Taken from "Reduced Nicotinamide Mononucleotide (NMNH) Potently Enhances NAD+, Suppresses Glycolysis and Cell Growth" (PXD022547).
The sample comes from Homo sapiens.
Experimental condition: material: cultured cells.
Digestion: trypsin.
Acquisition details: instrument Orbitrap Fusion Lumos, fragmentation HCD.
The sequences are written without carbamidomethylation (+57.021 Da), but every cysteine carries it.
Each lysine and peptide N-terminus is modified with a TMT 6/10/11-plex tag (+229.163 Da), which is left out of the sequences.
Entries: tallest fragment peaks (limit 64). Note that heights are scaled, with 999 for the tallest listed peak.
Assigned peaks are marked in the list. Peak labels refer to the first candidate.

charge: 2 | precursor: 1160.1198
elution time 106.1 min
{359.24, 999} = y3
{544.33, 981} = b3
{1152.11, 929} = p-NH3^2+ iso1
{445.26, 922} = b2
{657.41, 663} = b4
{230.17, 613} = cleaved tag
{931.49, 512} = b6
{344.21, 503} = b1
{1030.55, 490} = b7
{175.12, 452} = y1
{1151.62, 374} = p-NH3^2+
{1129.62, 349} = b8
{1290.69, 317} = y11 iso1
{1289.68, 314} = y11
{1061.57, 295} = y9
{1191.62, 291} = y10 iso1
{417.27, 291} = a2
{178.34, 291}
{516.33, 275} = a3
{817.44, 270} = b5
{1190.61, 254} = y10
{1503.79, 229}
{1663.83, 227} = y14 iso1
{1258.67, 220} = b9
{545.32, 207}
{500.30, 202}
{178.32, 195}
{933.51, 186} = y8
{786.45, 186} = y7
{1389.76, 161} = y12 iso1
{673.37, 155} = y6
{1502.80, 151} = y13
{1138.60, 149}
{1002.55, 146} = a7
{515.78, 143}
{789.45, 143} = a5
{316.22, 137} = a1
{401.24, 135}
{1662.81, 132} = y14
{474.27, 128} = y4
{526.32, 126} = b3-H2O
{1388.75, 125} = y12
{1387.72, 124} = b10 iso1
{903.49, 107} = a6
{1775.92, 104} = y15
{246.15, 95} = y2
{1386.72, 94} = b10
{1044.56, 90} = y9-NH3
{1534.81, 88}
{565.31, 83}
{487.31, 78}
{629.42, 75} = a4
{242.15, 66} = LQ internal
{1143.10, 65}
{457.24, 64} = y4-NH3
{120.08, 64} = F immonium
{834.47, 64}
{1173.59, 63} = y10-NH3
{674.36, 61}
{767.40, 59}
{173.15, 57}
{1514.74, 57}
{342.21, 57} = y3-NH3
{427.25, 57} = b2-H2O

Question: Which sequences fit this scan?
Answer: NTVLCNVVEQFLQADLAR (high)